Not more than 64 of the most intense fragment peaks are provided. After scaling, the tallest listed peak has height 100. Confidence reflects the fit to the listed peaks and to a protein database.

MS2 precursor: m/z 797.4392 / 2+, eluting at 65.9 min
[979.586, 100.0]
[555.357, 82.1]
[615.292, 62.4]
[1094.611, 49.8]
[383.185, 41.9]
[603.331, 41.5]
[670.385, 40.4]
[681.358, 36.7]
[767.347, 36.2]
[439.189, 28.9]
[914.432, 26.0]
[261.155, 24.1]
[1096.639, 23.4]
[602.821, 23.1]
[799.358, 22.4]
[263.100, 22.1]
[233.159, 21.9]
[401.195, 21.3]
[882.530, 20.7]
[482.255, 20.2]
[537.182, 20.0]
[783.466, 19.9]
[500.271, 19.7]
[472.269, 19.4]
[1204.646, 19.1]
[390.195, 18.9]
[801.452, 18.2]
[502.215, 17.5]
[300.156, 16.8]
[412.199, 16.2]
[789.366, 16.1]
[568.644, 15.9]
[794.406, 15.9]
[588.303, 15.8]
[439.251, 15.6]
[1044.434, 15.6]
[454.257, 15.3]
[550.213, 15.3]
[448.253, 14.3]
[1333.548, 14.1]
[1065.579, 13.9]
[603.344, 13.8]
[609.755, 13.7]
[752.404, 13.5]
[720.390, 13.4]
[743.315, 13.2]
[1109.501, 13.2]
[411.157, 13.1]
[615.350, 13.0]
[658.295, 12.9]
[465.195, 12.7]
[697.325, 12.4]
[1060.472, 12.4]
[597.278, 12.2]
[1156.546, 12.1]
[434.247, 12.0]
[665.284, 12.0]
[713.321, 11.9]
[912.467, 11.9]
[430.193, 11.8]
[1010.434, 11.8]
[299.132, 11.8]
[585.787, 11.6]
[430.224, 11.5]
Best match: IGETVDPVLDPLLGR (99%)
Mass error: -8.5 ppm
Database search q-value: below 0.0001
Fragment annotation: 300.156 b3; 383.185 b4-H2O; 401.195 b4; 439.251 int LDPL; 482.255 b5-H2O; 500.271 b5; 555.357 y5; 597.278 b6-H2O; 615.292 b6; 670.385 y6; 783.466 y7; 882.530 y8; 979.586 y9; 1094.611 y10

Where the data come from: Sample conditions: organism: Macaca fascicularis; material: sperm. Peptides were produced with trypsin as the protease. Run on timsTOF Pro.